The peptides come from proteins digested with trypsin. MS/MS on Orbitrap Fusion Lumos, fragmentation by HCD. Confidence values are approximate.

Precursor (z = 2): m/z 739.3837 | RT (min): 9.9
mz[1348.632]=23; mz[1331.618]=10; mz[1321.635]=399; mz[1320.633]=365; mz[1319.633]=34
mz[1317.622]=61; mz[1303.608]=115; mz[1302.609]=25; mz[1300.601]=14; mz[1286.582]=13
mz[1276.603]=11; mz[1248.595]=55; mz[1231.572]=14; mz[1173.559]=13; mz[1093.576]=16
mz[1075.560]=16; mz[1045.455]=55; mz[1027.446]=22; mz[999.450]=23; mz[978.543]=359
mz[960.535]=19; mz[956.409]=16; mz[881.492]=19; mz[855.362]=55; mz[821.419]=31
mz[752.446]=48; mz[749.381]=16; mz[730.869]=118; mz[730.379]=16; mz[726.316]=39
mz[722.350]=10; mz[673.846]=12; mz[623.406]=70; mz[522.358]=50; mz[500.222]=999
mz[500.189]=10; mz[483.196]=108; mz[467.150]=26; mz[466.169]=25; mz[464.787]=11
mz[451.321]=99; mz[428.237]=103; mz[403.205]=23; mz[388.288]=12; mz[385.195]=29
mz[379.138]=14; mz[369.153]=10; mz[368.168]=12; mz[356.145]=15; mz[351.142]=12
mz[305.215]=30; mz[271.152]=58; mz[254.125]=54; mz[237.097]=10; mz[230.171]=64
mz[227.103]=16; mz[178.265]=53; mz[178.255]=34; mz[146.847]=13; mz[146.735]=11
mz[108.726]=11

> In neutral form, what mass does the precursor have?
Taking the proton mass 1.00728 off the m/z and then multiplying by 2 gives 1476.753 Da.

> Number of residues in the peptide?
Residues: 10.

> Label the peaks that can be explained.
- 451.321: y1 +K[TMTpro]
- 522.358: y2 +A
- 623.406: y3 +T
- 752.446: y4 +E
- 881.492: y5 +E
- 978.543: y6 +P
- 1093.576: y7 +D
- 271.152: b2 +NR
- 385.195: b3 +N
- 500.222: b4 +D
- 726.316: b6 +PE
- 855.362: b7 +E
- 956.409: b8 +T
- 1027.446: b9 +A
- 960.535: y6-H2O
- 1075.560: y7-H2O
- 673.846: y9-NH3 2+
- 254.125: b2-NH3
- 368.168: b3-NH3
- 483.196: b4-NH3
- 999.450: a9
- 730.379: precursor-H2O 2+
- 730.869: precursor-NH3 2+
- 227.103: internal PE
- 356.145: internal PEE
- 305.215: cleaved tag

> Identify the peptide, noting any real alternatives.
NRNDPEETAK[TMTpro] (99%)

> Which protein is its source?
Major vault protein (Mvp, Q9EQK5), residues 551 to 560.